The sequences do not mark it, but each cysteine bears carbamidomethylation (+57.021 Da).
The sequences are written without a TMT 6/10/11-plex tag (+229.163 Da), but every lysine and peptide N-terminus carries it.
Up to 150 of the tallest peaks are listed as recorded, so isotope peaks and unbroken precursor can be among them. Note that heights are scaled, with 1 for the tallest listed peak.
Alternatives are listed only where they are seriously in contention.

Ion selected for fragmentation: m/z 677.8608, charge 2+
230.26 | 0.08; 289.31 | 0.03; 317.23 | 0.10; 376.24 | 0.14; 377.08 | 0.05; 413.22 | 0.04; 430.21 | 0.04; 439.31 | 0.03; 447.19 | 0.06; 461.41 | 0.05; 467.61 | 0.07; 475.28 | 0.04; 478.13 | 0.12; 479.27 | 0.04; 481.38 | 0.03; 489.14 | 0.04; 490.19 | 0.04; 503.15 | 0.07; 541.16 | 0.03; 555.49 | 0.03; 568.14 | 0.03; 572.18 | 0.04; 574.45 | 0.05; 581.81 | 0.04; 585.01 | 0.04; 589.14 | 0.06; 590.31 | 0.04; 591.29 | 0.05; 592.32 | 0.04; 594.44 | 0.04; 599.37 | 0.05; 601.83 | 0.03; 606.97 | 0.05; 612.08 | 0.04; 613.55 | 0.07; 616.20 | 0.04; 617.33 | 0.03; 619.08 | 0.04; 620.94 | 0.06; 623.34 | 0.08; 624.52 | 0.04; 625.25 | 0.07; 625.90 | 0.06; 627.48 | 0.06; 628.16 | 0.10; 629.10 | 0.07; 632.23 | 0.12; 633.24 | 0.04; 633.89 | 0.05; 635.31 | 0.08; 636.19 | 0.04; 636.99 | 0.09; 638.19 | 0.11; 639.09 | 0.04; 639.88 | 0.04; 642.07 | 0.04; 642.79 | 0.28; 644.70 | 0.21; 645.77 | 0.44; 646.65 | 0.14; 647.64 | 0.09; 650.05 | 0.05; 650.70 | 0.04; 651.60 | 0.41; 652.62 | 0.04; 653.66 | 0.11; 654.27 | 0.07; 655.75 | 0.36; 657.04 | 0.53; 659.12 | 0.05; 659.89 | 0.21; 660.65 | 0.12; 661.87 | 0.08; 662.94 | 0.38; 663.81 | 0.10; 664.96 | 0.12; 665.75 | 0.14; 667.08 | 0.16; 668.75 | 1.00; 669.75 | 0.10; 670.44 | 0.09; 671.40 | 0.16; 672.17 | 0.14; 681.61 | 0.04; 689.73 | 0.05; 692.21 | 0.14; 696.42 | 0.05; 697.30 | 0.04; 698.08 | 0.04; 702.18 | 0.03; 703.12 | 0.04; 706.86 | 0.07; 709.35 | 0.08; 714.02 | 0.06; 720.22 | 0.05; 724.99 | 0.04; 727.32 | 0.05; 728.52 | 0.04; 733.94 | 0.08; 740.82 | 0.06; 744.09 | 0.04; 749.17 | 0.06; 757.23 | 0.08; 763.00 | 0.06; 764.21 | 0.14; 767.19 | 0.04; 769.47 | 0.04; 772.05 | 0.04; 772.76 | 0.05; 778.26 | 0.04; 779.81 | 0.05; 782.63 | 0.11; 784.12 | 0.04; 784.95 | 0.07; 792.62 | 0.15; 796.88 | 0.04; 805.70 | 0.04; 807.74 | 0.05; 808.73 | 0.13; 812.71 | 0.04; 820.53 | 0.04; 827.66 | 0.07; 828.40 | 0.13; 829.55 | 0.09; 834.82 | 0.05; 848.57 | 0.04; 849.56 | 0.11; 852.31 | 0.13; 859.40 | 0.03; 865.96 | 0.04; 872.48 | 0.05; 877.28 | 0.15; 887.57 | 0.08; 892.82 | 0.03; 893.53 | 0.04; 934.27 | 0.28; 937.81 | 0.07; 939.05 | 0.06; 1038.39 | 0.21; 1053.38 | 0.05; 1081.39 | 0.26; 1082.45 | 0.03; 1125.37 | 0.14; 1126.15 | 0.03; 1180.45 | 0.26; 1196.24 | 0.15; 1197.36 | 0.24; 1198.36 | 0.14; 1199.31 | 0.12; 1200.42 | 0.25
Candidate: SWCTLGFVR, probability 99%
Mods: only the fixed ones
Elemental formula: C59[13C]4H96N15[15N]O15S
Calculated mass: 1353.7066 Da
Mass error: +0.3 ppm
Intensity explained: 20%
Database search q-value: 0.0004
Ion assignments:
ion	m/z
y4	478.13
y4 M+1	479.27
b2	503.15
y5	591.29
parent-H2O^2+	668.75
y6	692.21
b4	764.21
y7	852.31
b5	877.28
b6	934.27
y8	1038.39
b7	1081.39
b7 M+1	1082.45
b8	1180.45

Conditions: Biological source: Mus musculus. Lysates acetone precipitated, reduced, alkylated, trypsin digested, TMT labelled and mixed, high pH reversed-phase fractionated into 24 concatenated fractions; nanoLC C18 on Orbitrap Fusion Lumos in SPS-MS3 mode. Proteolysis was carried out with trypsin. The peptide ions were fragmented by CID. Low-resolution MS/MS; allow 0.5 m/z on fragment masses.